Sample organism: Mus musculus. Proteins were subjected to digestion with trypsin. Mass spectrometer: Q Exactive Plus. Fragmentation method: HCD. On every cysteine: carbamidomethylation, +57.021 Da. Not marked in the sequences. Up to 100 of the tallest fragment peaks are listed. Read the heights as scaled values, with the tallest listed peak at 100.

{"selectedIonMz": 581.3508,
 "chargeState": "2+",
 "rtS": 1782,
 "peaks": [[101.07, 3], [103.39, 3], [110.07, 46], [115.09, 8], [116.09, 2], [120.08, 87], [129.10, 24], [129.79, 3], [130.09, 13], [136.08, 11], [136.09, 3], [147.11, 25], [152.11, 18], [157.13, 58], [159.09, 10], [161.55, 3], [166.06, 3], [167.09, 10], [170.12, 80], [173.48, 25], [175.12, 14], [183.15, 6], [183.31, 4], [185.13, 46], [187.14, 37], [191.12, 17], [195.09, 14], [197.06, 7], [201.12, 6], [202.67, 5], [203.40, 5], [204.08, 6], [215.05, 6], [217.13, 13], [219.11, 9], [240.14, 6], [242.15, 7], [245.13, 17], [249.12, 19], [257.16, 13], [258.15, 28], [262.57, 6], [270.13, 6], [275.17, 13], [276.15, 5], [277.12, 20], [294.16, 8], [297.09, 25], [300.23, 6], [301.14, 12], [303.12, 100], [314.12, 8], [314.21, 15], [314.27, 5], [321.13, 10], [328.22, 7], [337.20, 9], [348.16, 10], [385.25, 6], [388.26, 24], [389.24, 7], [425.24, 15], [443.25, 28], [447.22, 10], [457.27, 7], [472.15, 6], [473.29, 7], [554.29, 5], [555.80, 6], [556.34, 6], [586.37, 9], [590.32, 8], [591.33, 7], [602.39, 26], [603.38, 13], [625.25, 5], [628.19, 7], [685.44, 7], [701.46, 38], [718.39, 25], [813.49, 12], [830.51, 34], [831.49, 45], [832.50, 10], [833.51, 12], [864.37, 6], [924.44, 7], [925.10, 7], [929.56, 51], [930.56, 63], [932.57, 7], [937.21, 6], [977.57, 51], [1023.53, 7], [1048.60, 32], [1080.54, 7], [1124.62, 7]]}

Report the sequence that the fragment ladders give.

Charge 2+ and m/z 581.3508 put the neutral mass of the precursor at 1160.687 Da.

y series, read from the C-terminus, beginning at water plus a proton (19.018):
y1 147.11: +128.09 = K
y2 275.17: +128.06 = Q
y3 388.26: +113.09 = L/I
y? 602.39: +214.13 = possibly L/I + T
y? 701.46: +99.07 = V
y? 830.51: +129.05 = E
y? 977.57: +147.06 = F
y? 1048.60: +71.03 = A
Remaining mass between the last y ion and MH+: 113.09 = L/I

These singly charged ions give only part of the sequence: LAFEV{214.13}LQK. Each L may be isoleucine.

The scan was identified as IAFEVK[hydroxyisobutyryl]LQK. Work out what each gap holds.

K[hydroxyisobutyryl] accounts for the 214.13 gap (calc. 214.132).
Total: 1160.681 Da calculated, 1160.687 Da from the precursor.

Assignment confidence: good
Assignments: 147.11 -> y1; 275.17 -> y2; 388.26 -> y3; 602.39 -> y4; 701.46 -> y5; 830.51 -> y6; 977.57 -> y7; 1048.60 -> y8; 185.13 -> b2; 129.10 -> y1-H2O; 130.09 -> y1-NH3; 257.16 -> y2-H2O; 258.15 -> y2-NH3; 157.13 -> a2; 348.16 -> internal AFE; 425.24 -> internal EVK[hydroxyisobutyryl]-H2O; 443.25 -> internal EVK[hydroxyisobutyryl]; 447.22 -> internal AFEV; 556.34 -> internal EVK[hydroxyisobutyryl]L; 590.32 -> internal FEVK[hydroxyisobutyryl]; 101.07 -> Q immonium; 120.08 -> F immonium